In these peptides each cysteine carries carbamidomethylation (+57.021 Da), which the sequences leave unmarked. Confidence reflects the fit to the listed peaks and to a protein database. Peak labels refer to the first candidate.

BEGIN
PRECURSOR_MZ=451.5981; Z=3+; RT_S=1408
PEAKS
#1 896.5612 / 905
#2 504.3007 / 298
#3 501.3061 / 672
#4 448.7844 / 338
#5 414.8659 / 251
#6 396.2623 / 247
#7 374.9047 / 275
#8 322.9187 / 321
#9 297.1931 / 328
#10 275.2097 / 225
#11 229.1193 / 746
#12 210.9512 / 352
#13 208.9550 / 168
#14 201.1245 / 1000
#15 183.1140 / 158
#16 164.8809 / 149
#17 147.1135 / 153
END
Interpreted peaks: 147.11 is y1 | 275.21 is y2 | 501.31 is y4 | 896.56 is y8 | 448.78 is y8²⁺ | 229.12 is b2 | 504.30 is y9-H2O²⁺ | 201.12 is a2 | 297.19 is PAK internal | 396.26 is PAKV internal
Shortlist: {"VEVEPAKVPEKK": "90%"}
Modifications: none | Formula: C61H105N15O19 | Calculated monoisotopic mass: 1351.7711 Da | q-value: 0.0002 | Protein match: Titin (Ttn, A2ASS6) | Position in protein: 10425-10436 | Order taken from the database: V1-E2, V3-E4, P5-V8, P9-E10

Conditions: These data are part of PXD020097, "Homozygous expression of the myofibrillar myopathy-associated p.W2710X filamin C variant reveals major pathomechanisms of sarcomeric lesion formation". The sample was obtained from Mus musculus. The study examines homozygous knock-in mice carrying the myofibrillar myopathy-associated filamin C p.W2711X truncation to uncover mechanisms of sarcomeric lesion formation. Type I and type II fibers were laser-microdissected from soleus muscle of homozygous and wild-type mice and compared by label-free spectral-counting proteomics. The proteins had been digested by trypsin. The instrument in this experiment was Q Exactive.